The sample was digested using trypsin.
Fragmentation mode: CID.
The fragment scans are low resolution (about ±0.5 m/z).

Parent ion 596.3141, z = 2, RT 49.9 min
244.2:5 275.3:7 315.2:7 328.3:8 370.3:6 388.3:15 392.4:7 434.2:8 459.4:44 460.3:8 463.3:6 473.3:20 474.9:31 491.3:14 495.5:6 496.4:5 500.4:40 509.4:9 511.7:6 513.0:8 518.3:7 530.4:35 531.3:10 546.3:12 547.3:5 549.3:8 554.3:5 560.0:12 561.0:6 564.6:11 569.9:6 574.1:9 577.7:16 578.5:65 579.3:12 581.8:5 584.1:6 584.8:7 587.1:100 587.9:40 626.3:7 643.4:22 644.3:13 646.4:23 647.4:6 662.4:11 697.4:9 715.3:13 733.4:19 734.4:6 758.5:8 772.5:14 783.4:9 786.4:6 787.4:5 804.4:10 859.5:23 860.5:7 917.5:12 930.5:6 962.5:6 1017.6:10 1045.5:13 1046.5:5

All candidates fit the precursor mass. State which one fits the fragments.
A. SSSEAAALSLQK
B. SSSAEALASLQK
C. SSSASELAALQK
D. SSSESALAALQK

C

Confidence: very strong, 99%
Peak assignments: 275.3 y2, 388.3 y3, 459.4 y4, 530.4 y5, 643.4 y6, 772.5 y7, 859.5 y8, 930.5 y9, 1017.6 y10, 509.4 y10 2+, 549.3 b6, 662.4 b7, 733.4 b8, 804.4 b9, 917.5 b10, 1045.5 b11, 370.3 y3-H2O, 626.3 y6-NH3, 500.4 y10-H2O 2+, 244.2 b3-H2O, 315.2 b4-H2O, 715.3 b8-H2O, 786.4 b9-H2O, 587.1 precursor-H2O 2+, 460.3 y4 isotope, 531.3 y5 isotope, 734.4 b8 isotope, 860.5 y8 isotope, 1046.5 b11 isotope